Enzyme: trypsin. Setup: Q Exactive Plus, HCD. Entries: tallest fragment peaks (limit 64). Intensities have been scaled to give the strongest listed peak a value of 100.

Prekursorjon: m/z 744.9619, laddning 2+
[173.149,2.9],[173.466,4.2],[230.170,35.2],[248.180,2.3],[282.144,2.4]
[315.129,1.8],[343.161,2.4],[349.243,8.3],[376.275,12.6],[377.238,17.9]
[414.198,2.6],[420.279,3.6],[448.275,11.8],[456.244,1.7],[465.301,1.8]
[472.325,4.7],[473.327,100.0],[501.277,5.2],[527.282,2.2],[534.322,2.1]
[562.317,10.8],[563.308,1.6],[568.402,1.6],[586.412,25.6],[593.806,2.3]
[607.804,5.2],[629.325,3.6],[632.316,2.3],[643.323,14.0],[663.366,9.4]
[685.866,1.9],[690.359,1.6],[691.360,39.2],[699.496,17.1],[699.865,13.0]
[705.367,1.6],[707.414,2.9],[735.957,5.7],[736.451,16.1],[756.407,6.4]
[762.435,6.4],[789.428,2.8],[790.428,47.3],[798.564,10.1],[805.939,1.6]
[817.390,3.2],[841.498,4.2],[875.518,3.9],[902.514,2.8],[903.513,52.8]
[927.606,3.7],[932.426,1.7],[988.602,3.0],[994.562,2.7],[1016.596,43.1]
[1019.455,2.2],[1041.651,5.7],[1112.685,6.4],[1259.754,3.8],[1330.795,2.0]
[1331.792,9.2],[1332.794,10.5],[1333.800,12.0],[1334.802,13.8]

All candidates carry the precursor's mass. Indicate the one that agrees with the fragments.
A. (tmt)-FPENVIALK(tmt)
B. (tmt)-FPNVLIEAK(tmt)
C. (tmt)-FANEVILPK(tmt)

(tmt)-FANEVILPK(tmt) (C). Matched b and y fragment ions: 3 for A, 3 for B and 15 for C.

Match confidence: 99%
Identified fragments:
376.28: y1
473.33: y2
586.41: y3
699.50: y4
798.56: y5
927.61: y6
1041.65: y7
1112.69: y8
377.24: b1
448.28: b2
562.32: b3
691.36: b4
790.43: b5
903.51: b6
1016.60: b7
568.40: y3-H2O
349.24: a1
420.28: a2
534.32: a3
663.37: a4
762.44: a5
875.52: a6
988.60: a7
735.96: precursor-H2O²⁺
736.45: precursor-NH3²⁺
315.13: internal ANE
343.16: internal NEV
414.20: internal ANEV
456.24: internal NEVI
230.17: whole tag